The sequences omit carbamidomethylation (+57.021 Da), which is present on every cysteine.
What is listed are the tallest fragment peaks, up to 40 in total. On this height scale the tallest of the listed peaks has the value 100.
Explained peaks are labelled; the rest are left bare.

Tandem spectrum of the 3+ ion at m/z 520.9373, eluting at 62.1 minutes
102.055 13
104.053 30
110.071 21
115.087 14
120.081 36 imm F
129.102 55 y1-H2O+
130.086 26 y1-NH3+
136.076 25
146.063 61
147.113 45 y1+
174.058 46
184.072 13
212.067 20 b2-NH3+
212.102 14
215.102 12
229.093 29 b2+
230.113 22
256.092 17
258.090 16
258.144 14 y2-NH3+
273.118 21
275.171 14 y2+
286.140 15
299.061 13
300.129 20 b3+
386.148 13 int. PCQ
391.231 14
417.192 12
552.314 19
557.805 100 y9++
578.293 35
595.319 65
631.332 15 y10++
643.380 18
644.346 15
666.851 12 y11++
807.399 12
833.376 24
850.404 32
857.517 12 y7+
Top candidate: NNAFPCQVNIKQK
Posterior probability: 99%
Could also be: -
Elemental formula: C67H109N21O20S | Theoretical neutral mass: 1559.7878 Da | Explained intensity: 41% | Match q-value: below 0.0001 | Protein: Anillin (ANLN, Q9NQW6) | Residues: 707-719 | Taxon: Homo sapiens | Observed mass: 1559.790 Da | Order taken from the database: P5-C6, Q7-K11

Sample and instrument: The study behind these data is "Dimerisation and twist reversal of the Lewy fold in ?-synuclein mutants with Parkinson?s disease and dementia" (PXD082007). Sampled organism(s): Homo sapiens. Conditions of this sample: material: brain; extract: sarkosyl-insoluble fraction; clinical group: Parkinson's disease; method: label-free LC-MS/MS, Q Exactive Plus. Proteolytic enzyme: trypsin. Peptide fragmentation: HCD.